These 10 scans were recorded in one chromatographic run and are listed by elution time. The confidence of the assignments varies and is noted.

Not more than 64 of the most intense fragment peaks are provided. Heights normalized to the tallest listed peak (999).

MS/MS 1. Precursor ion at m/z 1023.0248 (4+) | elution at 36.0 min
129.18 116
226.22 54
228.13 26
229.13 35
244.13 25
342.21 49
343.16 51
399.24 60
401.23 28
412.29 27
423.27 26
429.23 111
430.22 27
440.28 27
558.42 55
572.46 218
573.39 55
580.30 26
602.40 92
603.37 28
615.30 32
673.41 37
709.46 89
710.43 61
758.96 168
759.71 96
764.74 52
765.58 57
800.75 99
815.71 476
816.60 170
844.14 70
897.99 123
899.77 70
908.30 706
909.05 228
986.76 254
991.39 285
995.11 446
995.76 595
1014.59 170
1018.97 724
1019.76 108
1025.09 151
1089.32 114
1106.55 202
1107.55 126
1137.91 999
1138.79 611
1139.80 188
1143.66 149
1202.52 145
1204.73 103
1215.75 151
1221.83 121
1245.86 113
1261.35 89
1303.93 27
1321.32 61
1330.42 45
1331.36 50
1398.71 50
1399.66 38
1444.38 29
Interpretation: KDVNDTASFKPPEVASKPPGASLAGPKPVPQSQFSEHDK at M+1, probable, 90%
PTMs: none
Molecular formula: C181H283N49O59
Explained intensity: 43%
Fragment annotation:
| m/z | ion |
|---|---|
| 399.24 | y3 |
| 615.30 | y5 |
| 1202.52 | y10 |
| 1398.71 | y12 |
| 1089.32 | y21^2 |
| 1137.91 | y22^2 |
| 758.96 | y22^3 |
| 1330.42 | y26^2 |
| 995.11 | y29^3 |
| 343.16 | b3 |
| 229.13 | b4^2 |
| 572.46 | b5 |
| 673.41 | b6 |
| 1106.55 | b10 |
| 602.40 | b11^2 |
| 800.75 | b15^2 |
| 844.14 | b16^2 |
| 908.30 | b17^2 |
| 1204.73 | b24^2 |
| 129.18 | y1-H2O |
| 1321.32 | y26-H2O^2 |
| 226.22 | b2-H2O |
| 440.28 | b4-NH3 |
| 429.23 | a4 |
| 573.39 | b5 iso1 |
| 1107.55 | b10 iso1 |
| 1399.66 | y12 iso1 |

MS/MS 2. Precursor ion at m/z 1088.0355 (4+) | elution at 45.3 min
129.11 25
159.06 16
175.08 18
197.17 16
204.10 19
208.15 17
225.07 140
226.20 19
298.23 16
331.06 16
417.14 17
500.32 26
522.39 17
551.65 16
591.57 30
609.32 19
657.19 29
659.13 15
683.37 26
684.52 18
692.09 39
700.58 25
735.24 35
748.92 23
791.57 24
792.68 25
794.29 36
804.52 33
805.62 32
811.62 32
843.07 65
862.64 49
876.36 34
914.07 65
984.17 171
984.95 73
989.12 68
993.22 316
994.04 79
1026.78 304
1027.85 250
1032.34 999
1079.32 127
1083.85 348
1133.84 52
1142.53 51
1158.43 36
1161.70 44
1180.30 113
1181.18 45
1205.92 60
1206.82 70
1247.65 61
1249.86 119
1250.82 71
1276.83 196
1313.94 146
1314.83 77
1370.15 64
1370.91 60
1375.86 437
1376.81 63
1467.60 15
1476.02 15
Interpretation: SHPSLSTTNQQMSPIIQSGSSKPSPIYISSYSSPAREQNR at M+1, unlikely, 25%; or SHPSLSTTNQQMSPIIQ(deam)SGSSKPSPIYISSYSSPAREQNR, unlikely, 15%; or SHPSLSTTN(deam)QQMSPIIQSGSSKPSPIYISSYSSPAREQNR, unlikely, 10%; or SHPSLSTTNQ(deam)QMSPIIQSGSSKPSPIYISSYSSPAREQNR, unlikely, 10%
Fragment annotation, assuming the first:
| m/z | ion |
|---|---|
| 175.08 | y1 |
| 1026.78 | y18^2 |
| 804.52 | y22^3 |
| 1249.86 | y23^2 |
| 1313.94 | y24^2 |
| 876.36 | y24^3 |
| 1370.15 | y25^2 |
| 914.07 | y25^3 |
| 1180.30 | y32^3 |
| 225.07 | b2 |
| 609.32 | b6 |
| 700.58 | b13^2 |
| 748.92 | b14^2 |
| 1032.34 | b20-H2O^2 |
| 984.17 | y27^3 or b28-H2O^3 |

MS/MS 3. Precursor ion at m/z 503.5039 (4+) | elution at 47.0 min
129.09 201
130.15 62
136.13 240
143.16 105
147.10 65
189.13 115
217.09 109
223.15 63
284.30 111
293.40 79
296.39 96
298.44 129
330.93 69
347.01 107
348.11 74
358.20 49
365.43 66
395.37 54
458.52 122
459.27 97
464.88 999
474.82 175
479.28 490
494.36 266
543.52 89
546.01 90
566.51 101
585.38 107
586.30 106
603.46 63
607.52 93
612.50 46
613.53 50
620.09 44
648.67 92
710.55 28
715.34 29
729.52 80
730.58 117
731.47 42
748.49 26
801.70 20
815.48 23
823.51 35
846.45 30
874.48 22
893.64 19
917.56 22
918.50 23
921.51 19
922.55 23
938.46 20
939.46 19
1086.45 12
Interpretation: SEKLKELFDYS(ph)PPLHK, confident, 98%
PTMs: phosphorylation on S11
Molecular formula: C90H140N21O29P
Explained intensity: 43%
Fragment annotation:
| m/z | ion |
|---|---|
| 147.10 | y1 |
| 284.30 | y2 |
| 494.36 | y4 |
| 296.39 | y5^2 |
| 921.51 | y7 |
| 395.37 | y9^3 |
| 648.67 | y10^2 |
| 217.09 | b2 |
| 458.52 | b4 |
| 715.34 | b6 |
| 546.01 | b9^2 |
| 129.09 | y1-H2O |
| 330.93 | y6-H3PO4^2 |
| 823.51 | y7-H3PO4 |
| 938.46 | y8-H3PO4 |
| 543.52 | y9-H3PO4^2 |
| 710.55 | b12-H3PO4^2 |
| 815.48 | b14-H3PO4^2 |
| 189.13 | a2 |
| 479.28 | prec-H3PO4^4 |
| 136.13 | imm(Y) |

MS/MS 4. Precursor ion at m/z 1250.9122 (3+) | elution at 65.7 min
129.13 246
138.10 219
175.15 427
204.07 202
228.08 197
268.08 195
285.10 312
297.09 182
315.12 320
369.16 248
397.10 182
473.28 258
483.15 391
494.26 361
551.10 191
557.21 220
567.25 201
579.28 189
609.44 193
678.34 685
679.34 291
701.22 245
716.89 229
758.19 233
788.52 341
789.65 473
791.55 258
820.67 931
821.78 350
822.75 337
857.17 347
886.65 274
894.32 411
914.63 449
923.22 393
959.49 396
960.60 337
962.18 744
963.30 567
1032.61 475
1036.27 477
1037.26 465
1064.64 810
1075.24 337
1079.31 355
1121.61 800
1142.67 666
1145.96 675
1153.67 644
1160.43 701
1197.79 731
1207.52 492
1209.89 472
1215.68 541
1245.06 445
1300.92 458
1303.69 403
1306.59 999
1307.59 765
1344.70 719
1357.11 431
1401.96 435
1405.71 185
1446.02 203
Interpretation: GGLSWGSTDSDSGNDSGVNLAEERQ(deam)PSSPALPSPYSK, unlikely, 30%; or GGLSWGSTDSDSGNDSGVNLAEERQPSSPALPSPYSK at M+1, unlikely, 30%; or GGLSWGSTDSDSGNDSGVN(deam)LAEERQPSSPALPSPYSK, unlikely, 15%; or GGLSWGSTDSDSGN(deam)DSGVNLAEERQPSSPALPSPYSK, unlikely, 5%
Fragment annotation, assuming the first:
| m/z | ion |
|---|---|
| 397.10 | y3 |
| 494.26 | y4 |
| 678.34 | y6 |
| 791.55 | y7 |
| 959.49 | y9 |
| 567.25 | y11^2 |
| 1215.68 | y23^2 |
| 1344.70 | y26^2 |
| 1401.96 | y27^2 |
| 1446.02 | y28^2 |
| 228.08 | b3 |
| 315.12 | b4 |
| 1207.52 | b13 |
| 129.13 | y1-H2O |
| 297.09 | b4-H2O |
| 473.28 | a5 |
| 1036.27 | y30^3 or y19^2 |
| 1245.06 | prec-H2O^3 |
| 679.34 | y6 iso1 |

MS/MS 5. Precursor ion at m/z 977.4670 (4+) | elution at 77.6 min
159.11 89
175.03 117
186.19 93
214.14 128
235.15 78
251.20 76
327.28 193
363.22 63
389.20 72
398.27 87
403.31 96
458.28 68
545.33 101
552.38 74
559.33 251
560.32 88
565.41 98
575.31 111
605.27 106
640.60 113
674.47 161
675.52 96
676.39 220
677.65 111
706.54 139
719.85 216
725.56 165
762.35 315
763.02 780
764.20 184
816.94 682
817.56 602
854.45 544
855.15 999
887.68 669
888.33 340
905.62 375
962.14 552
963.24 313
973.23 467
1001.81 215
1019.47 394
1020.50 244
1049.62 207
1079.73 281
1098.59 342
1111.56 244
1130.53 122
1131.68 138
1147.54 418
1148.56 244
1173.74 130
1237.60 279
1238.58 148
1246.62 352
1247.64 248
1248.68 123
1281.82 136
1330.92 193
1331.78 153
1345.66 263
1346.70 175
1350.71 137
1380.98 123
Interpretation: ASDDWWEGRHNGIDGLIPHQYIVVQDTEDGVVER at M+1, unlikely, 35%; or ASDDWWEGRHNGIDGLIPHQ(deam)YIVVQDTEDGVVER, unlikely, 30%; or ASDDWWEGRHN(deam)GIDGLIPHQYIVVQDTEDGVVER, unlikely, 15%
Fragment annotation, assuming the first:
| m/z | ion |
|---|---|
| 175.03 | y1 |
| 403.31 | y3 |
| 559.33 | y5 |
| 674.47 | y6 |
| 1019.47 | y9 |
| 1147.54 | y10 |
| 1246.62 | y11 |
| 1345.66 | y12 |
| 1111.56 | y29^3 |
| 389.20 | b4 |
| 575.31 | b5 |
| 552.38 | b9^2 |
| 706.54 | b12^2 |
| 763.02 | b13^2 |
| 905.62 | b16^2 |
| 962.14 | b17^2 |
| 719.85 | b19^3 |
| 762.35 | b20^3 |
| 816.94 | b21^3 |
| 854.45 | b22^3 |
| 1330.92 | b23^2 |
| 887.68 | b23^3 |
| 1130.53 | y10-NH3 |
| 560.32 | y5 iso1 |
| 1020.50 | y9 iso1 |
| 1148.56 | y10 iso1 |
| 1247.64 | y11 iso1 |
| 1346.70 | y12 iso1 |

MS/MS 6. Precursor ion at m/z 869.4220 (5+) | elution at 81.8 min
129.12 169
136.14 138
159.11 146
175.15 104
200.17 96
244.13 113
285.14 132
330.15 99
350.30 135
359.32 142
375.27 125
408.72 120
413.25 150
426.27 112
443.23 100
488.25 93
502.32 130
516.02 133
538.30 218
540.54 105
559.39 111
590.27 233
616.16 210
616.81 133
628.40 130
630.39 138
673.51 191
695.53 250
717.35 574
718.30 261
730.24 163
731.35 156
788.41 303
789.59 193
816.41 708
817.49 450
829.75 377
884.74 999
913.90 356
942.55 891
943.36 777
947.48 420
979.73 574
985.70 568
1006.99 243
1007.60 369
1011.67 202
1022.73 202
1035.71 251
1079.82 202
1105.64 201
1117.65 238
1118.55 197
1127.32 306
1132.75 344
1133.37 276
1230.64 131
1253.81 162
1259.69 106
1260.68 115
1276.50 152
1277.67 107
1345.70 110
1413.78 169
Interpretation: SREESQVMGTGNLQSTMLEGHGMNPPDLDLSAIDDKILSR at M+1, probable, 85%
PTMs: none
Molecular formula: C179H297N53O66S3
Explained intensity: 54%
Fragment annotation:
| m/z | ion |
|---|---|
| 175.15 | y1 |
| 375.27 | y3 |
| 488.25 | y4 |
| 516.02 | y9^2 |
| 1117.65 | y10 |
| 559.39 | y10^2 |
| 1230.64 | y11 |
| 616.16 | y11^2 |
| 1345.70 | y12 |
| 673.51 | y12^2 |
| 884.74 | y16^2 |
| 1035.71 | y19^2 |
| 1132.75 | y21^2 |
| 1253.81 | y23^2 |
| 913.90 | y25^3 |
| 244.13 | b2 |
| 502.32 | b4 |
| 717.35 | b6 |
| 359.32 | b6^2 |
| 816.41 | b7 |
| 408.72 | b7^2 |
| 947.48 | b8 |
| 1105.64 | b10 |
| 1276.50 | b12 |
| 695.53 | b13^2 |
| 788.41 | a7 |
| 942.55 | y26^3 or y8-NH3 |
| 718.30 | b6 iso1 |
| 817.49 | b7 iso1 |
| 1118.55 | y10 iso1 |
| 1277.67 | b12 iso1 |

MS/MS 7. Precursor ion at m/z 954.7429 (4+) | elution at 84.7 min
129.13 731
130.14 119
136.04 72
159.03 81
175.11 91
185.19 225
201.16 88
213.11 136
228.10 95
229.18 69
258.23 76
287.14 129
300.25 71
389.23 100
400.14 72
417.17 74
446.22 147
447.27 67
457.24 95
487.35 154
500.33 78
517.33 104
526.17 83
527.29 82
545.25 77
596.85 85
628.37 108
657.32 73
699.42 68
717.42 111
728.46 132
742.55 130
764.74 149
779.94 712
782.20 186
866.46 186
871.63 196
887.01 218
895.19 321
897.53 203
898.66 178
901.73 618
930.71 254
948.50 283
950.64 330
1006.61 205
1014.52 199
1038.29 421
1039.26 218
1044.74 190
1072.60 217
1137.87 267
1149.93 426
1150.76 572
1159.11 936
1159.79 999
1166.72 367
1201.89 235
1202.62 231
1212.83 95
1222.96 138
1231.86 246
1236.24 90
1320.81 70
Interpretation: IVKPN(deam)GEKPDEFESGISQALLELEM(ox)NSDLKAQLR, unlikely, 35%; or IVKPNGEKPDEFESGISQALLELEM(ox)NSDLKAQLR at M+1, unlikely, 35%; or IVKPNGEKPDEFESGISQ(deam)ALLELEM(ox)NSDLKAQLR, unlikely, 10%
Fragment annotation, assuming the first:
| m/z | ion |
|---|---|
| 175.11 | y1 |
| 487.35 | y4 |
| 728.46 | y6 |
| 1044.74 | y9 |
| 1320.81 | y11 |
| 717.42 | y12^2 |
| 782.20 | y13^2 |
| 895.19 | y15^2 |
| 1038.29 | y18^2 |
| 1166.72 | y21^2 |
| 213.11 | b2 |
| 871.63 | b16^2 |
| 1014.52 | b19^2 |
| 185.19 | a2 |
| 930.71 | y8 or y16^2 |
| 950.64 | prec-H2O^4 |

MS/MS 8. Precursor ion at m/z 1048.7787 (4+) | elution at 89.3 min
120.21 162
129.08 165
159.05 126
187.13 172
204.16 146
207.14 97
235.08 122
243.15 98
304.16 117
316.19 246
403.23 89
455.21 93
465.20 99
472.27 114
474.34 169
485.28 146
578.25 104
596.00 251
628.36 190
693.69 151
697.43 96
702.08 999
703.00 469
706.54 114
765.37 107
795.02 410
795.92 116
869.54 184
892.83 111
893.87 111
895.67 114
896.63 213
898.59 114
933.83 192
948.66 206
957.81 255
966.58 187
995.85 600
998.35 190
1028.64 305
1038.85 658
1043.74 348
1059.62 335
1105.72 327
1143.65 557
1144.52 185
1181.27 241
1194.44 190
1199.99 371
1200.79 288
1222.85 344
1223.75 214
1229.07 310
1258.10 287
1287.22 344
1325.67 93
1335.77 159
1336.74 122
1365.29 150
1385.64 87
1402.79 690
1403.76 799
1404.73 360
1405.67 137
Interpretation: VSFSSSGLNSLEGEINKGPNVSGLQ(deam)CAIPDLENQKLNFGK, unlikely, 30%; or VSFSSSGLNSLEGEINKGPNVSGLQCAIPDLENQKLNFGK at M+1, unlikely, 20%; or VSFSSSGLNSLEGEIN(deam)KGPNVSGLQCAIPDLENQKLNFGK, unlikely, 20%; or VSFSSSGLNSLEGEINKGPN(deam)VSGLQCAIPDLENQKLNFGK, unlikely, 5%
Fragment annotation, assuming the first:
| m/z | ion |
|---|---|
| 204.16 | y2 |
| 465.20 | y4 |
| 578.25 | y5 |
| 706.54 | y6 |
| 948.66 | y8 |
| 596.00 | y10^2 |
| 1402.79 | y12 |
| 702.08 | y12^2 |
| 933.83 | y26^3 |
| 995.85 | y28^3 |
| 1105.72 | y31^3 |
| 1143.65 | y32^3 |
| 1181.27 | y33^3 |
| 1229.07 | y35^3 |
| 1258.10 | y36^3 |
| 1287.22 | y37^3 |
| 1365.29 | y39^3 |
| 187.13 | b2 |
| 765.37 | b8 |
| 129.08 | y1-H2O |
| 1385.64 | y12-NH3 |
| 316.19 | b3-H2O |
| 403.23 | b4-H2O |
| 159.05 | a2 |
| 966.58 | b10 or y17^2 |
| 1038.85 | y29^3 or y19^2 |
| 120.21 | imm(F) |

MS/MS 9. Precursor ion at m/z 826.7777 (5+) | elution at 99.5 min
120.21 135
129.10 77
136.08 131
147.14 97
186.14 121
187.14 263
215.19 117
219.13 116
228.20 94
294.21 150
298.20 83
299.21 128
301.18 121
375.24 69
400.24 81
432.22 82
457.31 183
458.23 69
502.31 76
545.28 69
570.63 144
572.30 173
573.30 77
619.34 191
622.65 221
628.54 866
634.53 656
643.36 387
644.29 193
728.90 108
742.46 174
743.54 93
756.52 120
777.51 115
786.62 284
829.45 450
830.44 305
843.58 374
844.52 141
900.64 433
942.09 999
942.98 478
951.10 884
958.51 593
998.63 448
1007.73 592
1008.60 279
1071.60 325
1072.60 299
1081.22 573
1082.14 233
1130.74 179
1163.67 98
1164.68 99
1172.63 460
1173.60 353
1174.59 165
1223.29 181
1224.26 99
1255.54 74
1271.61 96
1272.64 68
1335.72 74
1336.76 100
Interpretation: DQGSRHDSEQDNSDN(deam)NTIFVQGLGENVTIESVADYFK, unlikely, 25%; or DQGSRHDSEQDN(deam)SDNNTIFVQGLGENVTIESVADYFK, unlikely, 20%; or DQGSRHDSEQDNSDNNTIFVQGLGENVTIESVADYFK at M+1, unlikely, 15%; or DQGSRHDSEQDNSDNN(deam)TIFVQGLGENVTIESVADYFK, unlikely, 10%
Fragment annotation, assuming the first:
| m/z | ion |
|---|---|
| 147.14 | y1 |
| 294.21 | y2 |
| 457.31 | y3 |
| 572.30 | y4 |
| 643.36 | y5 |
| 742.46 | y6 |
| 829.45 | y7 |
| 958.51 | y8 |
| 1071.60 | y9 |
| 1172.63 | y10 |
| 301.18 | b3 |
| 1255.54 | b11 |
| 628.54 | b11^2 |
| 728.90 | b13^2 |
| 1007.73 | b18^2 |
| 1081.22 | b19^2 |
| 129.10 | y1-H2O |
| 786.62 | y14^2 or b14^2 |
| 120.21 | imm(F) |
| 136.08 | imm(Y) |
| 458.23 | y3 iso1 |
| 573.30 | y4 iso1 |
| 644.29 | y5 iso1 |
| 743.54 | y6 iso1 |
| 830.44 | y7 iso1 |
| 1173.60 | y10 iso1 |

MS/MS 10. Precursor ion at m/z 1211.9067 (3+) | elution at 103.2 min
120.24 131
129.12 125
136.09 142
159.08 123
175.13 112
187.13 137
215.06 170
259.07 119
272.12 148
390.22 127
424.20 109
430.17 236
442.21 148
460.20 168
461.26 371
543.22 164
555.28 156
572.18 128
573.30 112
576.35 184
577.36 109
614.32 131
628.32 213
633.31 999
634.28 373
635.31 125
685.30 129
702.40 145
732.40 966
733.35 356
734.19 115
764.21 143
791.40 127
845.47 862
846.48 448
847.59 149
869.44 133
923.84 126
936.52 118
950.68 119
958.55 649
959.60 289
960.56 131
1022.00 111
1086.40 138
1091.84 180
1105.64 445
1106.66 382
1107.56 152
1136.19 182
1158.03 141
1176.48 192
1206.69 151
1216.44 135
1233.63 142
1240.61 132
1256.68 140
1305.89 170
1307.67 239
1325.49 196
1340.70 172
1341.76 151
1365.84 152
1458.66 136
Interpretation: STTS(-h2o)TIESFAAQEKQM(ox)EVCEVCGAFLIVGDAQSR, unlikely, 25%; or STTST(-h2o)IESFAAQEKQM(ox)EVCEVCGAFLIVGDAQSR, unlikely, 20%; or S(-h2o)TTSTIESFAAQEKQM(ox)EVCEVCGAFLIVGDAQSR, unlikely, 15%; or ST(-h2o)TSTIESFAAQEKQM(ox)EVCEVCGAFLIVGDAQSR, unlikely, 10%
The site of the modification is ambiguous.
Fragment annotation, assuming the first:
| m/z | ion |
|---|---|
| 175.13 | y1 |
| 390.22 | y3 |
| 461.26 | y4 |
| 576.35 | y5 |
| 633.31 | y6 |
| 732.40 | y7 |
| 845.47 | y8 |
| 958.55 | y9 |
| 1105.64 | y10 |
| 1233.63 | y12 |
| 1022.00 | y19^2 |
| 460.20 | b5 |
| 702.40 | b7 |
| 936.52 | b9 |
| 1340.70 | y25-H2O^2 |
| 272.12 | b3-H2O |
| 442.21 | b5-H2O |
| 555.28 | b6-H2O |
| 1307.67 | a13 |
| 120.24 | imm(F) |
| 634.28 | y6 iso1 |
| 733.35 | y7 iso1 |
| 846.48 | y8 iso1 |
| 959.60 | y9 iso1 |
| 1106.66 | y10 iso1 |

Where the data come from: Derived from Mus musculus. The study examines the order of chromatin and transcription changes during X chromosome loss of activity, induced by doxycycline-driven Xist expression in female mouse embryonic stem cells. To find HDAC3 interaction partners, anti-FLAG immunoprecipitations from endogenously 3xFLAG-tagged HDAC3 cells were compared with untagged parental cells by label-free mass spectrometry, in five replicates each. Conditions of this sample: strain: TX1072 female embryonic stem cell line or derived clone; material: embryonic stem cell nuclear extract; extract: anti-FLAG immunoprecipitation, on-bead digest. The protein sample was treated with trypsin for digestion. Recorded with HCD fragmentation (instrument: Orbitrap Fusion). Fragment masses are of low resolution, good to about 0.5 m/z.